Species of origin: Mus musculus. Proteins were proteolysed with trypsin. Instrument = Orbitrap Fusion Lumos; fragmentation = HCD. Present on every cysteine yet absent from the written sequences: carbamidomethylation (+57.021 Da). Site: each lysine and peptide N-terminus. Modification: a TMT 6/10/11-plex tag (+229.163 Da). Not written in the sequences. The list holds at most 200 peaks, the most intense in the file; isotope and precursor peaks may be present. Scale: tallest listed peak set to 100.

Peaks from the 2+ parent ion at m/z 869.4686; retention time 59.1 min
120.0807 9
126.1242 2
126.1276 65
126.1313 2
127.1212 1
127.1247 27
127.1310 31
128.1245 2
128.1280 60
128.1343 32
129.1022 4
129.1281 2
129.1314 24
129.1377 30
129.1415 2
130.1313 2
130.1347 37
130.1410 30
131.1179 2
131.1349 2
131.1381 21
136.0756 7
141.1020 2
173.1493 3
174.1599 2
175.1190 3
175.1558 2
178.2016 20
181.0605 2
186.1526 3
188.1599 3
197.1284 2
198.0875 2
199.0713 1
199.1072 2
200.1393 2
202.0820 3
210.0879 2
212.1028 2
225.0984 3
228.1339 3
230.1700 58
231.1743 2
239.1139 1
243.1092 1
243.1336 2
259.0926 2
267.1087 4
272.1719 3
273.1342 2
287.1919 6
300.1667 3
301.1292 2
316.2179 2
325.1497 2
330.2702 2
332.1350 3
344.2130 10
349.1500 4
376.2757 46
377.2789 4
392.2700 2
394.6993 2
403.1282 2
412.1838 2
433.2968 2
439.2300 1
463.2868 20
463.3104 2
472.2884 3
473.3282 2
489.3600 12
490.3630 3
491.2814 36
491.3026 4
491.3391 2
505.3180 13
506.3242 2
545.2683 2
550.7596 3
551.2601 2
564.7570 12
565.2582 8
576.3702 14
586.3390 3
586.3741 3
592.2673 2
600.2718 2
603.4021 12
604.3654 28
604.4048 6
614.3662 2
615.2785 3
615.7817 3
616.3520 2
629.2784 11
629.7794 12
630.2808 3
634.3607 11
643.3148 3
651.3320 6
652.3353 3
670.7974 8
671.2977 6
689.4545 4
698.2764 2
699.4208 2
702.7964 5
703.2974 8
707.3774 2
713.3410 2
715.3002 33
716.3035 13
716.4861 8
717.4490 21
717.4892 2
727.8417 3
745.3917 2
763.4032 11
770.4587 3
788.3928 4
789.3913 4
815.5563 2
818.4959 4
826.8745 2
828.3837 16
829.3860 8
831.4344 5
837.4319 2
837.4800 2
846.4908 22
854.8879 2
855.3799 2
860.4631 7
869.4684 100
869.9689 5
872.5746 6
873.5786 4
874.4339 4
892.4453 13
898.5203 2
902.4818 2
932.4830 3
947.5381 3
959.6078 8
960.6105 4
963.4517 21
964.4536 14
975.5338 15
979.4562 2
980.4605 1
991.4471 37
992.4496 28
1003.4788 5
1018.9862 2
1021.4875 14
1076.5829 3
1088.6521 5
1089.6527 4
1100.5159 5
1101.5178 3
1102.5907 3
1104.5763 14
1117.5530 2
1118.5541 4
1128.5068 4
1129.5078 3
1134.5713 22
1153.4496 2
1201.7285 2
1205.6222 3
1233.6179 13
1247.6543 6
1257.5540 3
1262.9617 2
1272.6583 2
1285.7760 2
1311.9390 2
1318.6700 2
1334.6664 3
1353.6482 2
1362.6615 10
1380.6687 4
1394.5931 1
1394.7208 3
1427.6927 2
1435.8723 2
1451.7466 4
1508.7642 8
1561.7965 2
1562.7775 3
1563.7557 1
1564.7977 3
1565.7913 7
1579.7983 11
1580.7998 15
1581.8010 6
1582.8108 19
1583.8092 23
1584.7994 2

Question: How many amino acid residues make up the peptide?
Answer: 11 residues long.

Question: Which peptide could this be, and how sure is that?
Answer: GGFILEEEEEK
Match probability: 99%

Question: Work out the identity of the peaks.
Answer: 120.08 F immonium, 126.12 tag reporter, 126.13 tag reporter, 126.13 tag reporter, 127.12 tag reporter, 127.12 tag reporter, 127.13 tag reporter, 128.12 tag reporter, 128.13 tag reporter, 128.13 tag reporter, 129.13 tag reporter, 129.13 tag reporter, 129.14 tag reporter, 129.14 tag reporter, 130.13 tag reporter, 130.13 tag reporter, 130.14 tag reporter, 131.13 tag reporter, 131.14 tag reporter, 230.17 cleaved tag, 231.17 cleaved tag isotope, 243.13 internal LE, 259.09 internal EE, 287.19 b1, 316.22 a2, 344.21 b2, 376.28 y1, 377.28 y1 isotope, 463.29 a3, 491.28 b3, 505.32 y2, 506.32 y2 isotope, 576.37 a4, 604.37 b4, 616.35 y3-18, 634.36 y3, 689.45 a5, 717.45 b5, 745.39 y4-18, 763.40 y4, 818.50 a6, 846.49 b6, 860.46 parent-18(2+), 869.47 parent(2+), 869.97 parent(2+) isotope, 874.43 y5-18, 892.45 y5, 947.54 a7, 975.53 b7, 1003.48 y6-18, 1021.49 y6, 1076.58 a8, 1104.58 b8, 1117.55 y7-17, 1134.57 y7, 1205.62 a9, 1233.62 b9, 1247.65 y8, 1334.67 a10, 1362.66 b10, 1394.72 y9, 1451.75 y10

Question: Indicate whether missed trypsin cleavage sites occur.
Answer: Missed sites: 0.

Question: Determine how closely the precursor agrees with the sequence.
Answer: The expected m/z is 869.4692, making the error -0.7 ppm.